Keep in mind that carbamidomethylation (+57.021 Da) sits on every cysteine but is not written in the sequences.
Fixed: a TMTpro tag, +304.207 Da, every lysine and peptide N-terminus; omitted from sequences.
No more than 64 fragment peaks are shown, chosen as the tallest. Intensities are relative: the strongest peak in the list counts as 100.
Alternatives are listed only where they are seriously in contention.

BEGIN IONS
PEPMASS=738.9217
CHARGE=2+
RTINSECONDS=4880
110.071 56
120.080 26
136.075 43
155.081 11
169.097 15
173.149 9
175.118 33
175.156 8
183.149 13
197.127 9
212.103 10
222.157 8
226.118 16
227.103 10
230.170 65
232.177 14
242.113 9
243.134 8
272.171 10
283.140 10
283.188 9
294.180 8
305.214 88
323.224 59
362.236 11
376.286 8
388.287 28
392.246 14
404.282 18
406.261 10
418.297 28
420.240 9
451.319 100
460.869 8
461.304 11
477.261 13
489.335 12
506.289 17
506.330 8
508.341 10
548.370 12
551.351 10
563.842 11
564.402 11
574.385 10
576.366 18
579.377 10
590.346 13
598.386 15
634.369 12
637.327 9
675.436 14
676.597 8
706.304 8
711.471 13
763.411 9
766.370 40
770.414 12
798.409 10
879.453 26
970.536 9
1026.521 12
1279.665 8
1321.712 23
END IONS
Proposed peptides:
1. SNMEIFK 0.99
Modifications: only the fixed ones
Chemical formula: C54[13C]14H111N11[15N]4O18S
Calculated mass: 1475.8303 Da
Precursor error: -1.0 ppm
Share of listed intensity explained: 30%
Backbone bonds with an ion: 6 of 6
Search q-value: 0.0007
From protein: Protein SDA1 homolog (Sdad1, Q80UZ2)
Location: 40-46
Protein's organism: Mus musculus
Order taken from the database: none
Labelled peaks: 120.080 imm. F, 305.214 whole tag, 392.246 b1, 451.319 y1, 506.289 b2, 598.386 y2, 637.327 b3, 711.471 y3, 766.370 b4, 879.453 b5, 1026.521 b6

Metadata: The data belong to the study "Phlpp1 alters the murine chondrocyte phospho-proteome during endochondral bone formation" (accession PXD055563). The sample derives from Mus musculus. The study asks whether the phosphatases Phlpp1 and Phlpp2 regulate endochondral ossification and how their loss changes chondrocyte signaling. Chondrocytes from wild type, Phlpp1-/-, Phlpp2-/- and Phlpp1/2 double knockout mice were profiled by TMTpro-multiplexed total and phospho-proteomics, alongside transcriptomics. Enzyme used for proteolysis: trypsin. Data acquired on Orbitrap Fusion Lumos.